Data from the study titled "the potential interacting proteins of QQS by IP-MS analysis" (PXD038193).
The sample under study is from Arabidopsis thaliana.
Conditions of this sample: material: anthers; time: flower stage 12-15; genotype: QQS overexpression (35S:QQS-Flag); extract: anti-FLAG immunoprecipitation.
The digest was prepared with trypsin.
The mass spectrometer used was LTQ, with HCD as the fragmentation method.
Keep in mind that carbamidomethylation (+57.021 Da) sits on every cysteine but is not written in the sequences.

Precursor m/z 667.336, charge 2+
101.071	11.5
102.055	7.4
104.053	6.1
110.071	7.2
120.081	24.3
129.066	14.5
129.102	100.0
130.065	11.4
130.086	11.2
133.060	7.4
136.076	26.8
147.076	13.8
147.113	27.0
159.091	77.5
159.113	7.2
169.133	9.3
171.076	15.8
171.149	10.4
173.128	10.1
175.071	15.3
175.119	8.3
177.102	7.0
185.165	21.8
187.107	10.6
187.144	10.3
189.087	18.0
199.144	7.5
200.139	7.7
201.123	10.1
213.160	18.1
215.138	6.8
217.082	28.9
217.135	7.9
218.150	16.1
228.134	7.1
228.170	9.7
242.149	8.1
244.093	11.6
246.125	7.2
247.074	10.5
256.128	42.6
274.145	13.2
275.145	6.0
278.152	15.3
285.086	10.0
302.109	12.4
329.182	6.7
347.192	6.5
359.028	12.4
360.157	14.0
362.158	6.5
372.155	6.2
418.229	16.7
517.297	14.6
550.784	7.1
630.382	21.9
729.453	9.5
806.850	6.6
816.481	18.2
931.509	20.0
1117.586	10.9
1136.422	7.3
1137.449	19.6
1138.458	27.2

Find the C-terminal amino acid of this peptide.
Lysine, written K.

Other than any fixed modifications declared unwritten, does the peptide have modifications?
No, none to report.

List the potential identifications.
TDWDSVIVAEAK
Est. probability: 99%
Next best: none

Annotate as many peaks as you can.
- Imm-E, 102.055
- y_1-H2O, 129.102
- y_1-NH3, 130.086
- y_1, 147.113
- Imm-W, 159.091
- a_2, 189.087
- y_2-H2O, 200.139
- y_2-NH3, 201.123
- b_2, 217.082
- y_2, 218.150
- y_3-H2O, 329.182
- y_3, 347.192
- y_4, 418.229
- y_5, 517.297
- y_10-NH3(2+), 550.784
- y_6, 630.382
- y_7, 729.453
- y_8, 816.481
- y_9, 931.509
- y_10, 1117.586

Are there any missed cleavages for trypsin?
No missed sites.

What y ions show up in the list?
y1, y2, y3, y4, y5, y6, y7, y8, y9 and y10.

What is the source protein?
Light-harvesting complex-like protein 3 isotype 1, chloroplastic (LIL3.1, Q9SYX1), residues 123 to 134 (not unique: other genes encoding it, 1).

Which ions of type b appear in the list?
b2.